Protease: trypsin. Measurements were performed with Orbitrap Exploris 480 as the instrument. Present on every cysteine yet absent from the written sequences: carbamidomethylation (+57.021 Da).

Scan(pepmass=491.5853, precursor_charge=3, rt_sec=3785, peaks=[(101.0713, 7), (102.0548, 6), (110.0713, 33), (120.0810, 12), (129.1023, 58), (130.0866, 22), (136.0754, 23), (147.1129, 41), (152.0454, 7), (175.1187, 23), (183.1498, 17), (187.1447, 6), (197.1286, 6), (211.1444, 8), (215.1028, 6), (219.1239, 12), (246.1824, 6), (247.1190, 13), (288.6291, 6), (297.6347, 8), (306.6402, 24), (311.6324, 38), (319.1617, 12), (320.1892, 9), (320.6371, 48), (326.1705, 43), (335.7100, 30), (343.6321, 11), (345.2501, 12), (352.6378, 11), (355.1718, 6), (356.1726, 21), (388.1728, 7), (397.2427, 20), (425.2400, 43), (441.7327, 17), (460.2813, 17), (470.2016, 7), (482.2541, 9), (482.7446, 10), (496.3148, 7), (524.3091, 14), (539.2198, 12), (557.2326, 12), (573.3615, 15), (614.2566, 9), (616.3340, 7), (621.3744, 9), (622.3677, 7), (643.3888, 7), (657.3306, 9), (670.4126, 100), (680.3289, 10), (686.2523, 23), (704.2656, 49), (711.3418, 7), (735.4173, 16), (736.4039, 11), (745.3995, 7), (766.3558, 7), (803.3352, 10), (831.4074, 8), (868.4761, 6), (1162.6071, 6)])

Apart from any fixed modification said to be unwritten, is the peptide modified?
Yes (oxidation on M7).

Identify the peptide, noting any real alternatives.
GSTHSSM(ox)VPIDVVK, 99%

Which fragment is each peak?
mz,ion
670.4126,y6
129.1023,y1-H2O
704.2656,b7
326.1705,int(PID)
425.2400,int(VPID)
147.1129,y1
110.0713,H immonium
335.7100,y6 2+
686.2523,b7-H2O
130.0866,y1-NH3
460.2813,y4
573.3615,y5
524.3091,int(PIDVV)
345.2501,y3
539.2198,b6-H2O
557.2326,b6
343.6321,b7-H2O 2+
352.6378,b7 2+
803.3352,b8
470.2016,b5
246.1824,y2

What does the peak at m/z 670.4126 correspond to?
The identity of the m/z 670.4126 peak is y6: the last 6 residues (PIDVVK), charge 1+.